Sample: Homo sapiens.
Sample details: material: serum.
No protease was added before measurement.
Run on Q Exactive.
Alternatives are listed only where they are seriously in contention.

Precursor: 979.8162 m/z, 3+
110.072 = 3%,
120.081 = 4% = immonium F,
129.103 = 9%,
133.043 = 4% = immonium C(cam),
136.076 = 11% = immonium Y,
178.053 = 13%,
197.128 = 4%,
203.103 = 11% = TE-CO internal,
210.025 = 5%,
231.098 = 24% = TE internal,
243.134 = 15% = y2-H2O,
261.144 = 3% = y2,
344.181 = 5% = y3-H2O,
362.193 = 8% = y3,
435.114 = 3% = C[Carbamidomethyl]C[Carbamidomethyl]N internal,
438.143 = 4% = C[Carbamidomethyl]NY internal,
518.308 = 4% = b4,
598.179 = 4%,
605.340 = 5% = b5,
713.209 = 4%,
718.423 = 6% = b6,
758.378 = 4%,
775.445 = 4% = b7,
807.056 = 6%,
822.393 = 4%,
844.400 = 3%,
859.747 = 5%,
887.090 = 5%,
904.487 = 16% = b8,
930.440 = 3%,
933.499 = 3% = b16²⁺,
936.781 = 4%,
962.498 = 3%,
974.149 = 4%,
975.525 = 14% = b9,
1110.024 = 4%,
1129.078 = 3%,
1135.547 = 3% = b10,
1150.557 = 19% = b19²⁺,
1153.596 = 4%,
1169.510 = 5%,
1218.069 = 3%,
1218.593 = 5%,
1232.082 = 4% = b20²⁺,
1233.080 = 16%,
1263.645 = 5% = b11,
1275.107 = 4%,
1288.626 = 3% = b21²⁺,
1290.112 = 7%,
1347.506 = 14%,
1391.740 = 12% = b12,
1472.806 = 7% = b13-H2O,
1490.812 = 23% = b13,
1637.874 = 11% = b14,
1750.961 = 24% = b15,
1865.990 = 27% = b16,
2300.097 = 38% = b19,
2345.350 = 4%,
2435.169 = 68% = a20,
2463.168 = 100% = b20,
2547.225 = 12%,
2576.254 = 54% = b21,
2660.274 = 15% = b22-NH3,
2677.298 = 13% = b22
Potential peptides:
1. TRFISLGEAC[Carbamidomethyl]KKVFLDC[Carbamidomethyl]C[Carbamidomethyl]NYITEL 0.99
Modifications: carbamidomethylation on C10, carbamidomethylation on C17 and carbamidomethylation on C18
Theoretical neutral mass: 2936.4235 Da
Intensity explained: 77%
Bond coverage: 17 of 23
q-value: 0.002
Protein: Complement C3 (C3, P01024)
Taxon: Homo sapiens
Neutral mass: 2936.427 Da
Residues whose order the peaks leave open: T1-I4, C17-N19, E23-L24